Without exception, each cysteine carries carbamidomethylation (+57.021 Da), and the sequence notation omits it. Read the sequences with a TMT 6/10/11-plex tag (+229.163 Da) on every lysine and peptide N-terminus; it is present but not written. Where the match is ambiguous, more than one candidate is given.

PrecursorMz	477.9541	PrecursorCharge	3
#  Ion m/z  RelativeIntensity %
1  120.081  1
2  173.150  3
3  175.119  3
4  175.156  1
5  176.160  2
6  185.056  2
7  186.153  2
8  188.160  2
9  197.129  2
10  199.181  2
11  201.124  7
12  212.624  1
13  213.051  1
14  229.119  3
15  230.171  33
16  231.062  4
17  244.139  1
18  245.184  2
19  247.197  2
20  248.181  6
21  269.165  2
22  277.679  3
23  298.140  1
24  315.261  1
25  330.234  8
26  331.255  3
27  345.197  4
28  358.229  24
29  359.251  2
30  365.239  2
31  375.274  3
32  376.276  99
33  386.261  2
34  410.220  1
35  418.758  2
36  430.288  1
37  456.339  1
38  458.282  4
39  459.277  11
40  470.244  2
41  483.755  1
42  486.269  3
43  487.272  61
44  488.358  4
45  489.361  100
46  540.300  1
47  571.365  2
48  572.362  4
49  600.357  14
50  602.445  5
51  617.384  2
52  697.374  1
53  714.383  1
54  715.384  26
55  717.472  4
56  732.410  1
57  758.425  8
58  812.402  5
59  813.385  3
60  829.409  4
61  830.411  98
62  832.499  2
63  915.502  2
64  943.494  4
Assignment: QELDDILK
Confidence: 99%
Molecular formula: C58[13C]8H112N12[15N]2O20; Monoisotopic mass: 1430.8386 Da; Bond coverage: 7 of 7; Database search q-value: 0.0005; Neutral mass: 1430.840 Da; Order not shown by the fragments: none
Labelled peaks: 201.124 int(LD-28) | 229.119 int(LD) | 230.171 cleaved tag | 231.062 int(DD) | 245.184 y2^2 | 330.234 a1 | 358.229 b1 | 359.251 y1-17 | 376.276 y1 | 459.277 a2 | 470.244 b2-17 | 487.272 b2 | 489.361 y2 | 572.362 a3 | 600.357 b3 | 602.445 y3 | 697.374 b4-18 | 715.384 b4 | 717.472 y4 | 812.402 b5-18 | 813.385 b5-17 | 830.411 b5 | 832.499 y5 | 915.502 a6 | 943.494 b6

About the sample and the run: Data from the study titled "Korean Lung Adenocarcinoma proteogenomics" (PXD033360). The sample was obtained from Homo sapiens. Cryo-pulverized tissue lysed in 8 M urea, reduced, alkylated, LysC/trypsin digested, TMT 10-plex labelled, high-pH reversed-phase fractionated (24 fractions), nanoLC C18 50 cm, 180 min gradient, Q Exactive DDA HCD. Conditions of this sample: material: lung tissue; clinical group: never-smoker lung adenocarcinoma without EGFR or ALK alteration; extract: tryptic peptides, high-pH reversed-phase fraction, global proteome; fraction: 7. enzyme=trypsin. MS/MS on Q Exactive, fragmentation by HCD.